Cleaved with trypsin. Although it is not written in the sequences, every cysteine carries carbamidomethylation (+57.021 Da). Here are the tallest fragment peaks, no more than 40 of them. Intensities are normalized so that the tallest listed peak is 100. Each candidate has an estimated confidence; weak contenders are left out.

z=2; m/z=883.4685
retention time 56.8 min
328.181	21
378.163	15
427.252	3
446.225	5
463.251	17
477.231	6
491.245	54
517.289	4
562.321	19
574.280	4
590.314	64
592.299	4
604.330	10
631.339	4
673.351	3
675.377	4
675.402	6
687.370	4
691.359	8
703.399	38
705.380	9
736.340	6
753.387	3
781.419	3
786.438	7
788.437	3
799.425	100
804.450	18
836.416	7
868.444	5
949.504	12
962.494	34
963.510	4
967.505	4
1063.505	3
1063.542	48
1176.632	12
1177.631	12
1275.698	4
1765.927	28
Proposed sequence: LVDYVITYPANEQLK, secure, 99%
PTMs: none
Precursor mass error: -4.2 ppm
Cleavages seen: 8 of 14
Measured neutral mass: 1764.922 Da
Peak identities: 328.18 -> b3; 378.16 -> int VDY; 463.25 -> a4; 477.23 -> int VDYV; 491.25 -> b4; 517.29 -> y4; 562.32 -> a5; 590.31 -> b5; 631.34 -> y5; 675.40 -> a6; 703.40 -> b6; 781.42 -> y7-H2O; 786.44 -> b7-H2O; 799.43 -> y7; 804.45 -> b7; 949.50 -> b8-H2O; 962.49 -> y8; 967.51 -> b8; 1063.54 -> y9; 1176.63 -> y10; 1177.63 -> y10 M+1; 1275.70 -> y11; 1765.93 -> parent